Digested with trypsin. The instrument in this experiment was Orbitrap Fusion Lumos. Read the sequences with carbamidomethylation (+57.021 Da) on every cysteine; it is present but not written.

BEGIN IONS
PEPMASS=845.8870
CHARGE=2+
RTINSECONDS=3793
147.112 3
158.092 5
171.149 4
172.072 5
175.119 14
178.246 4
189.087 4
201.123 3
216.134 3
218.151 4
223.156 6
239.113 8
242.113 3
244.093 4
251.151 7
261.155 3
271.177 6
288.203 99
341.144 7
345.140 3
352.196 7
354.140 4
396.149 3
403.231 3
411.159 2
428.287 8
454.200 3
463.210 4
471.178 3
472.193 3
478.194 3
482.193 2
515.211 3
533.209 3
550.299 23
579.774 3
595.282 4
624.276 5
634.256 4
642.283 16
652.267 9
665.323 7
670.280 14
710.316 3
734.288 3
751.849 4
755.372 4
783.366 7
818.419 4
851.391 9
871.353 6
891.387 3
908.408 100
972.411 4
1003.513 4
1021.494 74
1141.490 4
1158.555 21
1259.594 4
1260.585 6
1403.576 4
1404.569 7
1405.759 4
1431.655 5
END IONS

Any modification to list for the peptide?
Nope.

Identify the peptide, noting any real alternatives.
STAGDTHLGGEDFDLR
Match confidence: confident, 99%

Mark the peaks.
y8 (908.408); y2 (288.203); y9 (1021.494); y4 (550.299); y10 (1158.555); a7 (642.283); b7 (670.280); y1 (175.119); y7 (851.391); b7-H2O (652.267); int. TH (239.113); int. HL (251.151); y5 (665.323); b8 (783.366); int. THL (352.196); y2-NH3 (271.177); int. HL-CO (223.156); y13 (1431.655); y1-NH3 (158.092); y11 (1259.594); b12 (1141.490); a8 (755.372); b2 (189.087); b14 (1403.576); int. DTH (354.140); y14^2+ (751.849); int. AGD (244.093); y8-NH3 (891.387); int. TAGD (345.140); y3 (403.231); y10^2+ (579.774); b6-H2O (515.211); b3-H2O (242.113)

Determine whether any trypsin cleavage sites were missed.
No, none.

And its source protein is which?
Uncharacterized protein (g.27094, A0A1B6F5Q6, Cuerna arida), residues 220 to 235.

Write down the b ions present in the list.
b2, b7, b8, b12 and b14.

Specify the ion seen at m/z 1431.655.
m/z 1431.655 corresponds to y13, i.e. the last 13 residues (GDTHLGGEDFDLR), charge 1+.